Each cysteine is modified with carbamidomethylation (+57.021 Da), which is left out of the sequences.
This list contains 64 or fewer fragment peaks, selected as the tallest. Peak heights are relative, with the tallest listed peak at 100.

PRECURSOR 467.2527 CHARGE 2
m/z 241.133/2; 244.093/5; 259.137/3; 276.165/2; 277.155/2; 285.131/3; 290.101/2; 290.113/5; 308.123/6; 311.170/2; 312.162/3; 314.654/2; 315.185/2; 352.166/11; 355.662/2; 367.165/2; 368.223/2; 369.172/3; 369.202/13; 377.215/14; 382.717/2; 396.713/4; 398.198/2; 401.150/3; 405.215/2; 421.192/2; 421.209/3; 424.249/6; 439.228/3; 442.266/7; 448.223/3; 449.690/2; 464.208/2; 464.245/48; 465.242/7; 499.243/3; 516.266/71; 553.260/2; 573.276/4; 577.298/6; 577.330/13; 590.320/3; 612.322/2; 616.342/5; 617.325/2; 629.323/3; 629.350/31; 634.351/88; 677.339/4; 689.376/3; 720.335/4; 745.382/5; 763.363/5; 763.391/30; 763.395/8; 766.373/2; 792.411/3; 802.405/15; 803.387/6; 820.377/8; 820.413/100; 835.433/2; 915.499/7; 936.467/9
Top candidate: LGEGLSTTR (prob. 0.99)
Modified residues: none
Cleavages seen: 7 of 8
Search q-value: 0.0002
Protein match: GDP-perosamine synthase (per, Q9A9H3)
Measured neutral mass: 932.491 Da
Order not fixed by the main ion series: T8-R9
Explained peaks: [(276.165, "y2"), (377.215, "y3"), (464.245, "y4"), (577.330, "y5"), (634.351, "y6"), (763.395, "y7"), (820.413, "y8"), (259.137, "y2-NH3"), (616.342, "y6-H2O"), (617.325, "y6-NH3"), (745.382, "y7-H2O"), (802.405, "y8-H2O"), (803.387, "y8-NH3"), (244.093, "int. GEG")]

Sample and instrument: Sample origin: Caulobacter vibrioides NA1000. Experimental condition: strain: NA1000; medium: PYE. The proteins had been digested by trypsin. Run on timsTOF Pro.